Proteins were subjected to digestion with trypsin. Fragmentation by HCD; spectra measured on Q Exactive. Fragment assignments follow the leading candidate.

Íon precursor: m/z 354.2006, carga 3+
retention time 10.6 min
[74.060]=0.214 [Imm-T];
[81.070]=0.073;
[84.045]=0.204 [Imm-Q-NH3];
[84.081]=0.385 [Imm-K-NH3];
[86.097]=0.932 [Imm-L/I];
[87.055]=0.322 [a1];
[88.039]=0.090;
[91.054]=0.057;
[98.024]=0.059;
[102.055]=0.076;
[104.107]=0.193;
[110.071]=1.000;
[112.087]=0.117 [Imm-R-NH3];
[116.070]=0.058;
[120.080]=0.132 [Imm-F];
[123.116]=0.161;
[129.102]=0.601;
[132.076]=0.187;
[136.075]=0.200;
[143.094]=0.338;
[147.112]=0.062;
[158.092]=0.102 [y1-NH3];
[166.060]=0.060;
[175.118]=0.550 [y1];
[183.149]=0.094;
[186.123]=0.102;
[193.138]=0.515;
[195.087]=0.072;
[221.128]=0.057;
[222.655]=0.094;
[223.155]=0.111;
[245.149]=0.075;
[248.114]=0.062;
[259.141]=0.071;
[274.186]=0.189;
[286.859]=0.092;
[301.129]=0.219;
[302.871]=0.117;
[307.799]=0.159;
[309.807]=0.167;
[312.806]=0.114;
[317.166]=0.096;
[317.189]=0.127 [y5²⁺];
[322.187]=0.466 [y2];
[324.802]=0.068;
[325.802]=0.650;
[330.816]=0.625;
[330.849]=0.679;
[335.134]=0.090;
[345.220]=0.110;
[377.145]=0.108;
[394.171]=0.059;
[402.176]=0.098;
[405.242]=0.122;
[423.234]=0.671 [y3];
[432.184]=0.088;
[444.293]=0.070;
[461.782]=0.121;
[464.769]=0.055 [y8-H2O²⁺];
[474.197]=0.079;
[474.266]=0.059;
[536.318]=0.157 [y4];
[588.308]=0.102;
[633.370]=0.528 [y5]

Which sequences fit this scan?
#1 NQGKPLTFR, probability 99%